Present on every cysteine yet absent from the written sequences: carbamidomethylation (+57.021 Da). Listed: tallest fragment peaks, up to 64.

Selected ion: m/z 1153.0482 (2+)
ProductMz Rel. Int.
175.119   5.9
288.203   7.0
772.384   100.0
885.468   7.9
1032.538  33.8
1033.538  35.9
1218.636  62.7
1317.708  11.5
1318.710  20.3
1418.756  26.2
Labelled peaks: [(772.384, "y6"), (1218.636, "y10"), (1033.538, "y8 iso1"), (1032.538, "y8"), (1418.756, "y12"), (1317.708, "y11"), (885.468, "y7"), (288.203, "y2"), (175.119, "y1")]
Proposed sequence: YGSETSDFTVSVFIPEEELR
Conf.: probable
Also possible: none in contention
Mods: none; Mass error: +0.9 ppm; Intensity explained: 93%; Backbone bonds with an ion: 8 of 19; Measured neutral mass: 2304.082 Da; Residues the ladder does not order: Y1-F8, S11-V12, P15-E18

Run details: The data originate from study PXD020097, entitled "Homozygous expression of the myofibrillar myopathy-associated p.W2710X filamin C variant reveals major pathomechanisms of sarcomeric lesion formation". Taxonomy: Mus musculus. Recorded for this sample: material: soleus muscle fiber sarcoplasm, laser-microdissected; extract: tryptic digest. Protease: trypsin. The data come from Q Exactive.